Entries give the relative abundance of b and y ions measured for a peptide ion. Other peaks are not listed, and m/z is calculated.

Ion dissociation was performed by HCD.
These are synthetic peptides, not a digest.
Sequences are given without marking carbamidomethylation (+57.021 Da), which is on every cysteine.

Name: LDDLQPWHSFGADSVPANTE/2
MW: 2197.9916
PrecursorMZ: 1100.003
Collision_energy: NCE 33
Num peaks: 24
148.060 3 y1
229.118 6 b2
249.108 14 y2
344.145 26 b3
363.151 12 y3
434.188 3 y4
457.229 6 b4
531.241 100 y5
585.288 7 b5
630.309 2 y6
682.341 2 b6
741.836 1 b13 2+
868.420 3 b7
1005.479 15 b8
1092.511 10 b9
1194.527 1 y12
1239.579 4 b10
1296.601 4 b11
1367.638 6 b12
1482.665 8 b13
1569.697 10 b14
1614.718 2 y15
1668.765 8 b15
1836.855 1 b17

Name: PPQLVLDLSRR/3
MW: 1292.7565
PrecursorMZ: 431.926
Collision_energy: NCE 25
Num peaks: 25
166.114 1 y2 2+
175.119 3 y1
195.113 2 b2
209.630 1 y3 2+
266.172 42 y4 2+
323.171 1 b3
323.685 1 y5 2+
331.220 1 y2
380.227 2 y6 2+
418.252 1 y3
429.761 5 y7 2+
436.255 2 b4
486.303 13 y8 2+
531.336 2 y4
535.324 3 b5
550.333 19 y9 2+
560.330 2 b10 2+
598.859 100 y10 2+
646.363 1 y5
648.408 1 b6
759.447 1 y6
763.435 9 b7
858.516 1 y7
876.519 1 b8
971.600 1 y8

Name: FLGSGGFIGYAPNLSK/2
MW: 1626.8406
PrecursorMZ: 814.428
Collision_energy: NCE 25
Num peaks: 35
147.113 4 y1
234.145 18 y2
261.160 33 b2
318.181 14 b3
347.229 4 y3
405.213 9 b4
461.272 2 y4
462.235 7 b5
481.769 1 y9 2+
519.256 15 b6
555.303 1 y10 2+
558.325 67 y5
583.814 1 y11 2+
612.325 1 y12 2+
629.362 42 y6
655.841 2 y13 2+
666.325 18 b7
684.351 19 y14 2+
740.893 10 y15 2+
779.409 16 b8
792.425 17 y7
836.430 3 b9
849.446 100 y8
962.531 40 y9
999.493 5 b10
1070.531 8 b11
1109.599 10 y10
1166.620 12 y11
1223.642 17 y12
1281.626 1 b13
1310.674 8 y13
1367.695 32 y14
1394.710 3 b14
1480.779 1 y15
1481.742 1 b15

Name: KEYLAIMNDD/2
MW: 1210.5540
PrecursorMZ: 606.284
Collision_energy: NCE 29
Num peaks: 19
134.045 16 y1
249.072 50 y2
258.145 16 b2
303.168 1 b5 2+
359.710 1 b6 2+
363.115 41 y3
421.208 13 b3
425.231 1 b7 2+
494.155 37 y4
534.292 25 b4
539.766 5 b9 2+
605.329 60 b5
607.239 10 y5
678.276 4 y6
718.413 100 b6
791.360 1 y7
849.454 31 b7
963.497 10 b8
1078.524 5 b9

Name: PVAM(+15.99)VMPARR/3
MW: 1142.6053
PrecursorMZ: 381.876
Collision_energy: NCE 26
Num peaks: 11
175.119 15 y1
197.128 19 b2
250.159 2 y4 2+
268.166 2 b3
365.213 2 y6 2+
415.201 2 b4
438.731 6 y7 2+
474.249 100 y8 2+
499.310 13 y4
514.269 3 b5
523.784 54 y9 2+

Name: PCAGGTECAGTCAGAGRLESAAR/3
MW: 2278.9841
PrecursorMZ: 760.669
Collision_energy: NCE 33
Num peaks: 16
175.119 7 y1
258.091 49 b2
329.128 16 b3
386.149 3 b4
404.225 3 y4
494.270 4 y10 2+
660.328 5 y13 2+
688.839 18 y14 2+
724.357 13 y15 2+
804.372 30 y16 2+
868.894 21 y17 2+
919.418 17 y18 2+
947.928 20 y19 2+
976.439 77 y20 2+
1011.958 100 y21 2+
1091.973 45 y22 2+

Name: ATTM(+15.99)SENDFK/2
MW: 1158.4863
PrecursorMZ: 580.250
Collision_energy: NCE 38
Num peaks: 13
147.113 36 y1
173.092 22 b2
274.140 2 b3
294.181 100 y2
409.208 15 y3
421.175 1 b4
443.684 3 y7 2+
494.208 3 y8 2+
523.251 30 y4
652.294 18 y5
739.326 98 y6
886.361 29 y7
987.409 11 y8

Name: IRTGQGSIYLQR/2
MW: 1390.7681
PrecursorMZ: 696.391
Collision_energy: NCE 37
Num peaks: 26
175.119 100 y1
270.192 21 b2
303.178 18 y2
350.690 5 b7 2+
371.240 4 b3
407.233 3 b8 2+
416.262 13 y3
428.262 7 b4
488.764 5 b9 2+
556.320 6 b5
561.799 2 y10 2+
579.325 22 y4
609.336 2 b11 2+
613.342 6 b6
639.849 12 y11 2+
692.409 15 y5
700.374 33 b7
779.441 14 y6
813.458 62 b8
836.462 45 y7
964.521 12 y8
976.521 53 b9
1021.543 43 y9
1089.605 23 b10
1122.590 87 y10
1217.664 19 b11

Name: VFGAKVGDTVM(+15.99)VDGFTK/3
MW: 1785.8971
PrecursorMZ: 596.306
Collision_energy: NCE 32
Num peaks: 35
147.113 31 y1
247.144 50 b2
248.160 44 y2
304.166 14 b3
333.676 2 y6 2+
375.203 34 b4
395.229 9 y3
407.194 10 y7 2+
438.235 8 b9 2+
452.250 69 y4
456.728 6 y8 2+
487.769 9 b10 2+
503.298 22 b5
507.252 3 y9 2+
567.277 65 y5
602.366 12 b6
610.821 3 b12 2+
642.811 2 y12 2+
659.388 3 b7
666.346 73 y6
706.858 27 y13 2+
742.377 9 y14 2+
770.887 74 y15 2+
774.414 15 b8
813.381 100 y7
844.422 53 y16 2+
875.462 64 b9
912.450 10 y8
974.531 13 b10
1013.497 11 y9
1121.566 32 b11
1128.524 7 y10
1185.546 45 y11
1220.634 14 b12
1284.614 23 y12

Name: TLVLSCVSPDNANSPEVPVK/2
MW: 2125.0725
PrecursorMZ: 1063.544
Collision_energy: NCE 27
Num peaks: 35
147.113 7 y1
215.139 21 b2
246.181 2 y2
314.207 35 b3
343.234 84 y3
427.292 12 b4
442.302 8 y4
514.324 10 b5
633.820 2 y12 2+
668.398 29 y6
674.354 10 b6
677.336 3 y13 2+
755.430 18 y7
773.423 14 b7
806.885 3 y15 2+
850.401 5 y16 2+
860.455 11 b8
869.473 10 y8
906.943 8 y17 2+
940.510 6 y9
956.478 6 y18 2+
1054.553 17 y10
1169.580 6 y11
1186.577 1 b11
1257.614 4 b12
1266.632 100 y12
1353.664 97 y13
1371.657 2 b13
1452.733 26 y14
1458.689 7 b14
1612.764 19 y15
1684.785 2 b16
1699.796 24 y16
1783.853 7 b17
1812.880 5 y17

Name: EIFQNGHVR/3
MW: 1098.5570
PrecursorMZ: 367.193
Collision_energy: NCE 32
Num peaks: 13
175.119 41 y1
206.127 16 y3 2+
234.638 15 y4 2+
243.134 2 b2
274.187 39 y2
291.659 14 y5 2+
355.688 6 y6 2+
411.246 17 y3
429.222 11 y7 2+
468.268 43 y4
582.311 100 y5
710.369 19 y6
857.438 2 y7

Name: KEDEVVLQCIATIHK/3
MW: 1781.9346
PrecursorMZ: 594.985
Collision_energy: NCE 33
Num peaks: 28
147.113 21 y1
258.145 8 b2
284.172 47 y2
285.174 7 y5 2+
341.716 2 y6 2+
350.679 3 b6 2+
373.172 5 b3
397.256 11 y3
407.221 6 b7 2+
421.731 7 y7 2+
471.251 3 b8 2+
485.761 5 y8 2+
498.303 24 y4
502.214 8 b4
542.303 5 y9 2+
569.341 64 y5
601.283 52 b5
641.371 2 y11 2+
682.425 30 y6
700.351 100 b6
763.406 4 y13 2+
813.435 40 b7
842.455 56 y7
941.494 18 b8
970.514 17 y8
1083.598 9 y9
1101.525 8 b9
1182.666 2 y10